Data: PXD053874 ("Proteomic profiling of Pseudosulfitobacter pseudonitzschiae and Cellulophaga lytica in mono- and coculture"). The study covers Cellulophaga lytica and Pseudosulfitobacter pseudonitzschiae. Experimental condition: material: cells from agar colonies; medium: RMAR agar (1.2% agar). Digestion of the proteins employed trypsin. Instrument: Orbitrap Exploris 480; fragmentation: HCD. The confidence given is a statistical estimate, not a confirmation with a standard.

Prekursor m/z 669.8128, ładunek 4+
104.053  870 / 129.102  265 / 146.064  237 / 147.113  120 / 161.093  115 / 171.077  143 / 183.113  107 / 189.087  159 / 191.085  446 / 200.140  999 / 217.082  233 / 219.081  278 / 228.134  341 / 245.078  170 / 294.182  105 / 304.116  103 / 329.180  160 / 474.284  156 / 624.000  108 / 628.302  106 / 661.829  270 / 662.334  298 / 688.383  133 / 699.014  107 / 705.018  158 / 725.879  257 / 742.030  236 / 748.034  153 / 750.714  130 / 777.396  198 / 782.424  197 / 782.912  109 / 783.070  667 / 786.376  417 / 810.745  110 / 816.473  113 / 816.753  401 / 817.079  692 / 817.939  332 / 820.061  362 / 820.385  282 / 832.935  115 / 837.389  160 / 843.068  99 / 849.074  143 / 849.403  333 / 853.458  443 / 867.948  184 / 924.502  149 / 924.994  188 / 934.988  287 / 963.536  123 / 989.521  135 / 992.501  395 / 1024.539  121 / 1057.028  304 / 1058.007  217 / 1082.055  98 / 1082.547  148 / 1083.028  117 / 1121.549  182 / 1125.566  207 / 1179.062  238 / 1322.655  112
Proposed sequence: MSTDEEDYAALKTAFTEDRAHFK
Estimated probability: 0.99
Mods: none; Elemental formula: C116H174N30O41S; Mass error: +1.8 ppm; Share of listed intensity explained: 46%; Backbone bonds with an ion: 14 of 22; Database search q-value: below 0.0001
Peak annotations:
104.053  imm. M
191.085  a(2)+
853.458  y(15)++
786.376  y(20)+++
992.501  y(17)++
820.061  y(21)+++
849.403  y(22)+++ isotope
817.939  y(14)++
1057.028  y(18)++
662.334  y(11)++ isotope
934.988  y(16)++
219.081  b(2)+
661.829  y(11)++
129.102  y(1)-H2O+
725.879  y(12)++
1179.062  y(20)++
782.424  y(13)++
1121.549  y(19)++
705.018  y(18)+++
748.034  y(19)+++
849.074  y(22)+++
147.113  y(1)+
1322.655  y(11)+
294.182  y(2)+
304.116  int STD